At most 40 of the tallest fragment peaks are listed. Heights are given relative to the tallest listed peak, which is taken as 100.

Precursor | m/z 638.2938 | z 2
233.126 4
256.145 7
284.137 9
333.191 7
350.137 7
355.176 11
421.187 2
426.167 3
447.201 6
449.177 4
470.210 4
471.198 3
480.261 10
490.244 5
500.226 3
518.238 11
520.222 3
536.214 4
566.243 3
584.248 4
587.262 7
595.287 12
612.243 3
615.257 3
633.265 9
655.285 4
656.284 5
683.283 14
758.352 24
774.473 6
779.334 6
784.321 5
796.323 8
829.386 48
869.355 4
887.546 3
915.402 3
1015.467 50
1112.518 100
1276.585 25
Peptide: YPWAYDFWK
Conf.: 99%
Runners-up: none
Molecular formula: C67H78N12O14
Calculated mass: 1274.5760 Da
Matched intensity: 75%
Bonds covered: 7 of 8
Protein match: Ribonucleoside-diphosphate reductase subunit beta (CCNA_00261, A0A0H3C4U9)
Location: 24-32
Species: Caulobacter vibrioides
Annotated peaks:
m/z 1112.518: y_8
m/z 1015.467: y_7
m/z 829.386: y_6
m/z 758.352: y_5
m/z 595.287: y_4
m/z 518.238: b_4
m/z 355.176: int. PWA
m/z 480.261: y_3
m/z 633.265: int. PWAYD
m/z 284.137: int. PW
m/z 796.323: b_6
m/z 256.145: int. PW-CO
m/z 333.191: y_2
m/z 447.201: b_3
m/z 490.244: a_4
m/z 536.214: int. WAYD
m/z 233.126: a_2
m/z 612.243: int. YDFW
m/z 500.226: b_4-H2O
m/z 426.167: int. YDF
m/z 421.187: int. WAY
Looks chimeric with: AHFDPSEIQLSQLLSVK, 3+, precursor 638.01. Ions: b_4 471.198, b_6 655.285, y_7 774.473, b_7 784.321

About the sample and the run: The sample was sourced from Caulobacter vibrioides NA1000. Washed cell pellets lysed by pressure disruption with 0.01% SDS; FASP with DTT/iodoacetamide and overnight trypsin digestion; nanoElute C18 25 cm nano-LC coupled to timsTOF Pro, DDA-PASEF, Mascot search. Conditions of this sample: strain: NA1000; material: whole cells. The proteins underwent trypsin digestion. The peptides were measured on timsTOF Pro.